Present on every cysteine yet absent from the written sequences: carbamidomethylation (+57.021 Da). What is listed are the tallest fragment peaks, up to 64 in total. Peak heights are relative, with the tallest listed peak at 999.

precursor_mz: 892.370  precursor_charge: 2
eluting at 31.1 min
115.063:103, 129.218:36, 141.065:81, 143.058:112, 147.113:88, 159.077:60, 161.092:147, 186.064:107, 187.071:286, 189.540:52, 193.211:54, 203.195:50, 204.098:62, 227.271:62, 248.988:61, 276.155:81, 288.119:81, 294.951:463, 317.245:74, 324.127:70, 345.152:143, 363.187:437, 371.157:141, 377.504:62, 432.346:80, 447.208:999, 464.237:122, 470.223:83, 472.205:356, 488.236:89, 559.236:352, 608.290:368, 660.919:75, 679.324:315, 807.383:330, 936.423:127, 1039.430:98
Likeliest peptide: [+43.0058]-DTSLNNCEGAAGSTSEK - 0.99
Modified residues: carbamylation on the N-terminus
Molecular formula: C67H110N22O33S
Monoisotopic mass: 1782.7326 Da
Protein: AN1-type zinc finger protein 5 (ZFAND5, O76080)
Residues: 70-86
Species: Homo sapiens
Stretches of unproven order: D1-C7, G9-A10, G12-S13
Assigned peaks: 147.113 = y1, 276.155 = y2, 363.187 = y3, 464.237 = y4, 608.290 = y6, 679.324 = y7, 807.383 = y9, 936.423 = y10, 447.208 = y4-17, 159.077 = internal EG-28, 187.071 = internal EG

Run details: The biological source of the sample is Homo sapiens. The spectra were recorded with HCD fragmentation.